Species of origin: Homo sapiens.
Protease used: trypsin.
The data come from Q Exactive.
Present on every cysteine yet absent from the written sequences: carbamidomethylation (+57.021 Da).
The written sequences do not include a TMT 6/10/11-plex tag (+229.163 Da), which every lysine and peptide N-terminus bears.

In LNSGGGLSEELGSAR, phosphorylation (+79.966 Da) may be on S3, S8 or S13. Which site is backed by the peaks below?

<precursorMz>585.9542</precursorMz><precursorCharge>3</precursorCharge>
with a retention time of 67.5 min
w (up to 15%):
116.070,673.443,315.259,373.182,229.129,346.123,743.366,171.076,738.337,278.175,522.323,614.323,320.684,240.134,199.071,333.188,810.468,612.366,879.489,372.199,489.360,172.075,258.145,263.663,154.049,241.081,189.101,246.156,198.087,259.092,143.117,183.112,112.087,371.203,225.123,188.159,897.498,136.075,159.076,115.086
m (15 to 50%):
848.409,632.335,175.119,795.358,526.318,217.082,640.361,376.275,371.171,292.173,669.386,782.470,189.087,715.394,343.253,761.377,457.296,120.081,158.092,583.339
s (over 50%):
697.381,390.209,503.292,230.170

The fragment evidence, b5 at 738.337, b6 at 795.358 and y8 at 848.409, agrees with S3 but not with S8. Placement on S3 fits y4 at 390.209, y5 at 503.292 and y8 at 848.409; placement on S13 does not. The modification lies on S3, hence LNS[+79.9663]GGGLSEELGSAR.

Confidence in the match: 0.99
Annotation: {"112.087": "Imm-R-NH3", "158.092": "y1-NH3", "159.076": "internal SA", "175.119": "y1", "189.087": "internal SE-CO", "199.071": "internal SE-H2O", "217.082": "internal SE", "229.129": "y2-NH3", "230.170": "whole tag", "240.134": "internal GLS-H2O", "241.081": "internal EE-H2O", "246.156": "y2", "258.145": "internal GLS", "259.092": "internal EE", "315.259": "a1", "333.188": "y3", "343.253": "b1", "346.123": "internal SEE", "372.199": "y4-H2O", "373.182": "y4-NH3", "390.209": "y4", "457.296": "b2", "503.292": "y5", "526.318": "b3-H3PO4", "583.339": "b4-H3PO4", "614.323": "y6-H2O", "632.335": "y6", "640.361": "b5-H3PO4", "697.381": "b6-H3PO4", "738.337": "b5", "743.366": "y7-H2O", "761.377": "y7", "795.358": "b6", "810.468": "b7-H3PO4", "848.409": "y8", "897.498": "b8-H3PO4"}